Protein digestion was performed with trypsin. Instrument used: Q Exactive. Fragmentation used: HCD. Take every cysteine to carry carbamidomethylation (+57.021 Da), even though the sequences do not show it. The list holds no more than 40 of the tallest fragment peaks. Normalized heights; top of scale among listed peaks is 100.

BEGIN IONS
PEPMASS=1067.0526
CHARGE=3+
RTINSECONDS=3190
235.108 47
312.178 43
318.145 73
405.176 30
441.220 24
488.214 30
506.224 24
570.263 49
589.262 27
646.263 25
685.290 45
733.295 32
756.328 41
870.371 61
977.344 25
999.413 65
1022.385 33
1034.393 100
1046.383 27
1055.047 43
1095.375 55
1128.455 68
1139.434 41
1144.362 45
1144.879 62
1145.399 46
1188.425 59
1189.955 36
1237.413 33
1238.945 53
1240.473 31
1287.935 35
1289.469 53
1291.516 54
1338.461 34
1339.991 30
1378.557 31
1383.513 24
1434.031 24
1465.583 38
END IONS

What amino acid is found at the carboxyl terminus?
It is arginine (R).

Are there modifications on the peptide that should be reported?
Yes, record phosphorylation on S10 and phosphorylation on S12.

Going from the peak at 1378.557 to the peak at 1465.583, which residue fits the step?
The separation is 87.026, consistent with serine (S) at residue mass 87.032.

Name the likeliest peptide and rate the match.
FSTSTTTSVS(ph)DS(ph)EDESSYEENADEEHR [98%]

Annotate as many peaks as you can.
235.108 b2, 312.178 y2, 318.145 b3-H2O, 405.176 b4-H2O, 441.220 y3, 506.224 b5-H2O, 570.263 y4, 646.263 y10 2+, 685.290 y5, 733.295 y12 2+, 756.328 y6, 870.371 y7, 999.413 y8, 1034.393 p-H3PO4 3+, 1095.375 y18-H3PO4 2+, 1128.455 y9, 1144.362 y18 2+, 1188.425 y20-H3PO4 2+, 1237.413 y20 2+, 1238.945 y21-H3PO4 2+, 1287.935 y21 2+, 1289.469 y22-H3PO4 2+, 1291.516 y10, 1338.461 y22 2+, 1339.991 y23-H3PO4 2+, 1378.557 y11, 1383.513 y24-H3PO4 2+, 1434.031 y25-H3PO4 2+, 1465.583 y12